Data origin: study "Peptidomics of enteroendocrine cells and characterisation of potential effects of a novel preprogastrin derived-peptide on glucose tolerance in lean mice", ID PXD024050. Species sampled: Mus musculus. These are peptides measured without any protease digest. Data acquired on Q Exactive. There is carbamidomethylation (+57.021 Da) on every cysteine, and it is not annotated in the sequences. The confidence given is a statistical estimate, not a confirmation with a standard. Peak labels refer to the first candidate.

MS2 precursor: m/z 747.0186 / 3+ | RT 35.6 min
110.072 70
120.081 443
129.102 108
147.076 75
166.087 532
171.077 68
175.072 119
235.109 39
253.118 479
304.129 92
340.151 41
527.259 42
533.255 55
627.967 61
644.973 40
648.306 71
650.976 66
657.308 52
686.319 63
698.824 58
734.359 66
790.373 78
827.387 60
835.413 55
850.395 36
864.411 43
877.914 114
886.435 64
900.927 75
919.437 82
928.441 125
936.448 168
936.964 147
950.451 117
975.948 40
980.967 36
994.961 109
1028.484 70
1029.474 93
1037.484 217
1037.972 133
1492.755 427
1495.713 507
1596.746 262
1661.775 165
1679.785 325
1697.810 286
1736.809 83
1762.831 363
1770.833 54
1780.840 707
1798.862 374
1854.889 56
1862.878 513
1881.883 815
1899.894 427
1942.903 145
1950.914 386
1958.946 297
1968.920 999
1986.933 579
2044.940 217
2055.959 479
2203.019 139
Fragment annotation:
y1 +F: 166.087
y2 +S: 253.118
y3 +S: 340.151
b10++: 648.306
b11++ +T: 698.824
b12 +V: 1495.713
b13 +T: 1596.746
b14 +T: 1697.810
b15 +T: 1798.862
b16 +T: 1899.894
b16++: 950.451
b17 +S: 1986.933
b18++ +S: 1037.484
y2-H2O: 235.109
b13-NH3++: 790.373
b14-H2O: 1679.785
b15-H2O: 1780.840
b16-H2O: 1881.883
b17-H2O: 1968.920
b18-H2O: 2055.959
b18-H2O++: 1028.484
a17: 1958.946
internal-SS-CO: 147.076
internal-SS: 175.072
immonium H: 110.072
immonium F: 120.081
Candidates, best first:
1. [Acetyl]-MEEQQRARSHTVTTTTSSF | 99%
Modifications: acetylation on the N-terminus | Error: +0.2 ppm | Bonds covered: 9 of 18 | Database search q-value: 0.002 | Protein: CKLF-like MARVEL transmembrane domain-containing protein 8 (Cmtm8, Q9CZR4) | Protein's organism: Mus musculus